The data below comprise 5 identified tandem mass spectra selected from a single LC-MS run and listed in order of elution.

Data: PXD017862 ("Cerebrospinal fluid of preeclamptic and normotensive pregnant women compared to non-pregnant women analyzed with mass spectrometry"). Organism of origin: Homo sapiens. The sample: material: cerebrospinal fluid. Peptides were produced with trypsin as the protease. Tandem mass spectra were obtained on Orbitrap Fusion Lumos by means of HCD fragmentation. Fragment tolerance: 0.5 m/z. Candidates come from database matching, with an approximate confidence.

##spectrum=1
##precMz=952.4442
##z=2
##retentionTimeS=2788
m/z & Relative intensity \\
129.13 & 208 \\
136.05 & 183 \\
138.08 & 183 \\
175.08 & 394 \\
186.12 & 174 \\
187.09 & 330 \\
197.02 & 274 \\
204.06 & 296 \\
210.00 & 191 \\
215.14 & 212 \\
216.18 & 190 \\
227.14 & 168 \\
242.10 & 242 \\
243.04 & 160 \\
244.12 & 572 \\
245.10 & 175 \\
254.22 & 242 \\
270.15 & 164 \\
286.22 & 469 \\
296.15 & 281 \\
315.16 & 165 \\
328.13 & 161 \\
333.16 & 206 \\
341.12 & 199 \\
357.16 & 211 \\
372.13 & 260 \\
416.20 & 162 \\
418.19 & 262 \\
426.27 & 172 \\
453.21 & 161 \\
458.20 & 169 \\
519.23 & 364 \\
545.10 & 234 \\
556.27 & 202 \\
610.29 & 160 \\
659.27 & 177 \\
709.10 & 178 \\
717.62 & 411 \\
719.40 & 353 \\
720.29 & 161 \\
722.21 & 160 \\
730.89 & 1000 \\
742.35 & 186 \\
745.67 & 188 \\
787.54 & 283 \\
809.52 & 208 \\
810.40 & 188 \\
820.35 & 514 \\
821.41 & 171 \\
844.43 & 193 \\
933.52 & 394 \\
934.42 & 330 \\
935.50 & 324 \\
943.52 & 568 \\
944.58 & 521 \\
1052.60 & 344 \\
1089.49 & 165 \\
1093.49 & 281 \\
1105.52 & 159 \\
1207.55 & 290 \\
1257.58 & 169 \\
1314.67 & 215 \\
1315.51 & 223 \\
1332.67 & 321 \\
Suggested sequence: DAVAGGPENC[+57.0215]LTSLTQDR (confidence 0.99)
Cleavages seen: 12 of 17 | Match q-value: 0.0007
What each peak is: precursor-H2O++ (943.52), y7 (820.35), b3 (286.22), y12++ (717.62), y8 (933.52), y1 (175.08), y4 (519.23), y6 (719.40), b2 (187.09), y10 (1207.55), y9 (1093.49), y3 (418.19), b4 (357.16), y7 13C (821.41), y6 13C (720.29), b6-H2O (453.21)

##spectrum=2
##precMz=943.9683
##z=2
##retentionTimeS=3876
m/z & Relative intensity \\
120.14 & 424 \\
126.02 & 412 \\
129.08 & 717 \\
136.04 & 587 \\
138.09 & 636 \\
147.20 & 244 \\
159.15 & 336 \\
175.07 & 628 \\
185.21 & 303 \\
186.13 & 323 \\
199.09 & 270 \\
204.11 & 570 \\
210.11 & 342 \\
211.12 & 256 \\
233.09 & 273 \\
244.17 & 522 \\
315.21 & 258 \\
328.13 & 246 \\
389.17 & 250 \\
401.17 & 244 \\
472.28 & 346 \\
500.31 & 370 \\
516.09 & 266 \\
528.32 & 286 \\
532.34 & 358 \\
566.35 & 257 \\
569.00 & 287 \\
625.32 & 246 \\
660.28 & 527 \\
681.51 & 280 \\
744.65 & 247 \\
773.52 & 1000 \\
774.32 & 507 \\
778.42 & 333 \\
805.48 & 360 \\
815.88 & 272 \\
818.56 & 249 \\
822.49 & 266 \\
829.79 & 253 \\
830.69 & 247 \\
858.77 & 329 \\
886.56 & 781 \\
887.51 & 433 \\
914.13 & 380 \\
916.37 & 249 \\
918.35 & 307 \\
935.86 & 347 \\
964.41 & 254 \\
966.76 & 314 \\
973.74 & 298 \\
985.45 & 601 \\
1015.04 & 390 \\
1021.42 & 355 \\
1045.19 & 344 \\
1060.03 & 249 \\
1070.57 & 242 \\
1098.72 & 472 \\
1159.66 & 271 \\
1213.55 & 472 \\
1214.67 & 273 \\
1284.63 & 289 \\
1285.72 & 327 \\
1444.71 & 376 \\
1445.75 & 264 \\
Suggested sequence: ADGAQC[+57.0215]ADLVLLQELDR (confidence 0.99)
Cleavages seen: 12 of 16 | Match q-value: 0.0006
What each peak is: y6 (773.52), y7 (886.56), y1 (175.07), y8 (985.45), y5 (660.28), b3 (244.17), y6 13C (774.32), y10 (1213.55), y9 (1098.72), y7 13C (887.51), y12 (1444.71), y4 (532.34), a2 (159.15), y11 (1284.63), y10 13C (1214.67), y14++ (822.49), y12 13C (1445.75), b4 (315.21)

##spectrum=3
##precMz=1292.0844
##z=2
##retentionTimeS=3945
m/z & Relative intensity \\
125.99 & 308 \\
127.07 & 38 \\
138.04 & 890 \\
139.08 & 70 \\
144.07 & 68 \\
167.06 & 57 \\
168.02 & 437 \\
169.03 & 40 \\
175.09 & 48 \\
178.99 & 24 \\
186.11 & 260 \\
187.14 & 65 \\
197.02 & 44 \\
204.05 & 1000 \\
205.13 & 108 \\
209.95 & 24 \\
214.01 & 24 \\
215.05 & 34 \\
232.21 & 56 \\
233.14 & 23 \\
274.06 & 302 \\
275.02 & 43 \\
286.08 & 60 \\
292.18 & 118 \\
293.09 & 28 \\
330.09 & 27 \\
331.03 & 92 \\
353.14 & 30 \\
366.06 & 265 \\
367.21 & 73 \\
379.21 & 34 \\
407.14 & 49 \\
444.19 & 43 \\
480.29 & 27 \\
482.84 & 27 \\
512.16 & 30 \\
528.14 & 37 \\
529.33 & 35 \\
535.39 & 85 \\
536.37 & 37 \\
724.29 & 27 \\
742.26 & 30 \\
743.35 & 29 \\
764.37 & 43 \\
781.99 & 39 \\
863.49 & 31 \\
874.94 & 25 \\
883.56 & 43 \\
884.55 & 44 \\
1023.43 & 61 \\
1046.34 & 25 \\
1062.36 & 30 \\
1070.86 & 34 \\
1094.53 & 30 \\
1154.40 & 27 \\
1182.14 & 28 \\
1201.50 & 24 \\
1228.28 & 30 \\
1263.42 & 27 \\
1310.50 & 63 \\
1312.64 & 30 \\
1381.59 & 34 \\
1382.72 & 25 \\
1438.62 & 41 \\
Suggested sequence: LGC[+57.0215]LLEEGLC[+57.0215]GASEAC[+57.0215]VNDGVFGR (confidence 0.90)
Cleavages seen: 13 of 23 | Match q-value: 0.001
What each peak is: b3 (331.03), y5 (535.39), y12 (1310.50), y9 (1023.43), y2 (232.21), y1 (175.09), y7 (764.37), b4 (444.19), y14 (1438.62), y5 13C (536.37), y3 (379.21), y13 (1381.59), y2-NH3 (215.05), y8 (863.49), y10 (1094.53), y13 13C (1382.72), y2-H2O (214.01)

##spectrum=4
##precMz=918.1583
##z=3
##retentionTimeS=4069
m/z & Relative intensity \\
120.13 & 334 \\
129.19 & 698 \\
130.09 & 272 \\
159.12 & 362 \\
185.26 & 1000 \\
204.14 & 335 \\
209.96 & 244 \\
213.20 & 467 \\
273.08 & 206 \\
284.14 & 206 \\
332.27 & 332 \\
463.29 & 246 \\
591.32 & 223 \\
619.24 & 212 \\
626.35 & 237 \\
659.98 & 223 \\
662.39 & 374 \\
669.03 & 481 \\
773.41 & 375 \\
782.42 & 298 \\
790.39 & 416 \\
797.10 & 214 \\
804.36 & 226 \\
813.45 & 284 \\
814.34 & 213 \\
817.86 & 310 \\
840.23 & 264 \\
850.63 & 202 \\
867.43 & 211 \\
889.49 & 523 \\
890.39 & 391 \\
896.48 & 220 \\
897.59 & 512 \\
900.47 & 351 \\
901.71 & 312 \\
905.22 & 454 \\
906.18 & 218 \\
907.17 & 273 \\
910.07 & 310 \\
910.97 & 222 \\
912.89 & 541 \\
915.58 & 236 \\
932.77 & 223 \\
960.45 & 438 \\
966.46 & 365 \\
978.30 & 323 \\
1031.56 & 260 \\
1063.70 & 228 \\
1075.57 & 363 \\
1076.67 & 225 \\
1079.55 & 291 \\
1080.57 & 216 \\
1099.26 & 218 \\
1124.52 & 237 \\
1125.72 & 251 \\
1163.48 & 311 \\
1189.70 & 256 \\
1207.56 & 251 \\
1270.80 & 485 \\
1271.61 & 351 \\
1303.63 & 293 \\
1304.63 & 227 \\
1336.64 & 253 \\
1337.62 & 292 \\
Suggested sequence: VLTGNPRLDLQEINNWVQAQMKGK (confidence 0.99)
Cleavages seen: 15 of 23 | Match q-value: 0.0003
What each peak is: a2 (185.26), y1-H2O (129.19), y8 (889.49), y22++ (1270.80), b12++ (669.03), b2 (213.20), y7 (790.39), y13++ (773.41), y6 (662.39), b9 (966.46), y9 (1075.57), imm W (159.12), y2 (204.14), y3 (332.27), b14++ (782.42), y11 (1303.63), b10 (1079.55), y10 or b11-H2O (1189.70), b12 (1336.64), y19-H2O++ (1125.72), b11 (1207.56), y4 (463.29), y11 13C (1304.63), y9 13C (1076.67), b16++ (932.77), y5 (591.32), b12-H2O++ (659.98), b10 13C (1080.57), b22+++ (850.63)

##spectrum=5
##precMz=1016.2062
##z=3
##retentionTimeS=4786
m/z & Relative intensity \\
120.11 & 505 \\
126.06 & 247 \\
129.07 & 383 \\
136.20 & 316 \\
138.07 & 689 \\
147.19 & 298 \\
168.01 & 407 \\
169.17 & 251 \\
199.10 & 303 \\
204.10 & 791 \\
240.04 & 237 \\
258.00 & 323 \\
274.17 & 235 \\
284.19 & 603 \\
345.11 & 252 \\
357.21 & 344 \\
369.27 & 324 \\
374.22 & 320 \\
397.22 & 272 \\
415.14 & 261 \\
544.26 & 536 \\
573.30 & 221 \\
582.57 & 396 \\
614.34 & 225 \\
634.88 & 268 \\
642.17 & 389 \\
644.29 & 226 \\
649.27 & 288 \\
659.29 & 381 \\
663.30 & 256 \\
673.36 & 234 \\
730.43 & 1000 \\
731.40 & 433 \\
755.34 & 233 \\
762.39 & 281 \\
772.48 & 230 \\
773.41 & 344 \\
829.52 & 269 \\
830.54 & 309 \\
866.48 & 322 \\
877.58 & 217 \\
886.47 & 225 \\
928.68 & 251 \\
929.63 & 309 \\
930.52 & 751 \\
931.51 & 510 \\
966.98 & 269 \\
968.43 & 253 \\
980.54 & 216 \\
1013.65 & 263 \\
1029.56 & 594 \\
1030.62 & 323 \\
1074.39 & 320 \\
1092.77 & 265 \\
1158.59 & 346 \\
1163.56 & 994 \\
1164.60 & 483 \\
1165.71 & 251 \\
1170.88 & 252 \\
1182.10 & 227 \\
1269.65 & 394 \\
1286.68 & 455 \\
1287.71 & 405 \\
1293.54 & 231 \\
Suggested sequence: VVESAYLNLSSEQNLIQEVTVGEGLNLK (confidence 0.99)
Cleavages seen: 15 of 27 | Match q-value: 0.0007
What each peak is: y7 (730.43), b11 (1163.56), y9 (930.52), y10 (1029.56), y5 (544.26), y9 13C (931.51), b11 13C (1164.60), y12 (1286.68), y7 13C (731.40), y12 13C (1287.71), y1-H2O (129.07), y11 (1158.59), y10 13C (1030.62), y3 (374.22), imm Y (136.20), b2 (199.10), y1 (147.19), b6 (649.27), b7 (762.39), b4-H2O (397.22), y8 (829.52), b4 (415.14), y6 (673.36), y12++ (644.29)